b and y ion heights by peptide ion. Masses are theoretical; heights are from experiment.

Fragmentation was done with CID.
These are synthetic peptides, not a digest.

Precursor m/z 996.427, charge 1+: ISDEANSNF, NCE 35
316.150 8 b(3)
367.161 5 y(3)
445.193 6 b(4)
481.204 26 y(4)
516.230 19 b(5)
552.241 19 y(5)
630.273 42 b(6)
681.284 20 y(6)
717.305 38 b(7)
796.311 65 y(7)
831.348 100 b(8)
883.343 7 y(8)

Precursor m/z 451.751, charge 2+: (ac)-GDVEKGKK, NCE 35
147.113 6 y(1)
230.666 3 y(4)++
275.208 10 y(2)
286.140 24 b(5)++
314.135 21 b(3)
332.229 12 y(3)
344.721 45 y(6)++
378.698 7 b(7)++
402.235 25 y(7)++
443.177 100 b(4)
460.324 19 y(4)
571.272 19 b(5)
589.367 30 y(5)
628.294 9 b(6)
688.435 7 y(6)
756.389 50 b(7)

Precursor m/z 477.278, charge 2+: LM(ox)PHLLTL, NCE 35
233.150 36 y(2)
261.127 31 b(2)
346.234 7 y(3)
347.218 4 y(6)++
361.207 5 b(6)++
411.731 82 b(7)++
420.736 40 y(7)++
459.318 21 y(4)
495.238 6 b(4)
608.323 10 b(5)
693.429 100 y(6)
721.407 53 b(6)
822.454 24 b(7)
840.465 5 y(7)

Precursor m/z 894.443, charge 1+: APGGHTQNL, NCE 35
374.203 2 y(3)
420.199 25 b(5)
475.251 7 y(4)
521.247 22 b(6)
612.310 20 y(5)
649.305 39 b(7)
669.331 34 y(6)
726.353 100 y(7)
763.348 51 b(8)
823.406 41 y(8)

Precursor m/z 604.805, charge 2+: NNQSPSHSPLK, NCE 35
229.093 11 b(2)
260.197 2 y(2)
357.250 33 y(3)
426.732 9 y(8)++
444.282 44 y(4)
490.762 7 y(9)++
531.752 9 b(10)++
541.237 29 b(5)
547.783 38 y(10)++
581.341 9 y(5)
628.269 2 b(6)
668.373 7 y(6)
765.425 100 y(7)
852.457 98 y(8)
980.516 18 y(9)
1062.496 18 b(10)

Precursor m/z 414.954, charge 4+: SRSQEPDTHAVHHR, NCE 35
156.593 1 y(2)++
175.119 3 y(1)
225.122 2 y(3)++
230.119 3 b(4)++
244.140 7 b(2)
286.488 24 y(7)+++
294.640 20 b(5)++
310.175 3 y(5)++
312.178 3 y(2)
331.172 2 b(3)
343.167 2 b(6)++
357.181 100 y(9)+++
378.704 5 y(6)++
400.680 6 b(7)++
403.527 3 b(11)+++
429.228 11 y(7)++
449.237 5 y(3)
451.204 1 b(8)++
459.231 22 b(4)
471.892 3 y(12)+++
486.742 10 y(8)++
494.899 5 b(13)+++
535.268 90 y(9)++
548.305 1 y(4)
555.252 1 b(10)++
588.274 28 b(5)
599.789 4 y(10)++
619.342 1 y(5)
673.316 3 b(12)++
800.353 2 b(7)

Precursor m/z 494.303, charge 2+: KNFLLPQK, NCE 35
147.113 3 y(1)
243.145 6 b(2)
275.171 3 y(2)
357.221 1 b(6)++
372.224 87 y(3)
373.234 17 y(6)++
390.214 4 b(3)
421.250 3 b(7)++
430.255 3 y(7)++
485.308 41 y(4)
503.298 6 b(4)
598.392 21 y(5)
616.382 62 b(5)
713.434 4 b(6)
745.461 34 y(6)
841.493 21 b(7)
859.504 100 y(7)

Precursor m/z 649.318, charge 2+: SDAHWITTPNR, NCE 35
289.162 1 y(2)
386.215 18 y(3)
406.190 1 b(7)++
411.162 27 b(4)
487.262 25 y(4)
512.770 32 y(8)++
548.288 86 y(9)++
562.262 2 b(10)++
588.310 64 y(5)
597.242 49 b(5)
605.802 2 y(10)++
701.394 79 y(6)
710.326 38 b(6)
811.373 14 b(7)
887.473 100 y(7)
912.421 8 b(8)
1009.474 2 b(9)
1024.532 3 y(8)
1123.517 2 b(10)

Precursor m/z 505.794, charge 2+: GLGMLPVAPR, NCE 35
171.113 2 b(2)
228.134 3 b(3)
270.169 3 y(5)++
272.172 6 y(2)
326.711 2 y(6)++
343.209 4 y(3)
359.175 10 b(4)
392.231 1 y(7)++
420.742 5 y(8)++
442.277 1 y(4)
472.259 71 b(5)
477.284 3 y(9)++
539.330 100 y(5)
652.414 27 y(6)
668.380 4 b(7)
739.417 6 b(8)
783.455 2 y(7)
840.476 14 y(8)

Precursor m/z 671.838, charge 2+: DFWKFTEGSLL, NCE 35
245.186 16 y(2)
263.103 6 b(2)
332.218 4 y(3)
389.239 12 y(4)
413.200 3 b(6)++
449.182 11 b(3)
477.721 3 b(7)++
506.232 5 b(8)++
518.282 17 y(5)
540.790 100 y(9)++
549.748 38 b(9)++
577.277 8 b(4)
606.290 84 b(10)++
614.324 13 y(10)++
619.330 14 y(6)
724.345 7 b(5)
766.398 15 y(7)
825.393 20 b(6)
894.493 16 y(8)
954.436 28 b(7)
1011.457 5 b(8)
1080.572 32 y(9)
1098.489 34 b(9)
1211.573 11 b(10)

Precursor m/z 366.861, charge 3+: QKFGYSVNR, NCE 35
129.084 6 b(2)++
145.085 1 y(2)++
175.119 11 y(1)
194.619 12 y(3)++
202.618 2 b(3)++
238.135 46 y(4)++
257.161 1 b(2)
289.162 100 y(2)
312.661 32 b(5)++
319.666 11 y(5)++
348.177 47 y(6)++
356.177 18 b(6)++
388.230 75 y(3)
404.229 2 b(3)
405.711 7 b(7)++
421.711 21 y(7)++
461.251 1 b(4)
462.732 6 b(8)++
475.262 69 y(4)
485.759 23 y(8)++
624.314 5 b(5)
638.326 2 y(5)
695.347 6 y(6)
711.346 2 b(6)
842.416 1 y(7)

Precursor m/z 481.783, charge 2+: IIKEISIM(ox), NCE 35
166.053 24 y(1)
227.175 23 b(2)
242.660 2 b(4)++
279.137 9 y(2)
355.270 2 b(3)
366.169 28 y(3)
399.260 1 b(7)++
425.241 2 y(7)++
597.397 34 b(5)
608.296 6 y(5)
684.429 7 b(6)
736.391 100 y(6)
797.513 27 b(7)
849.475 5 y(7)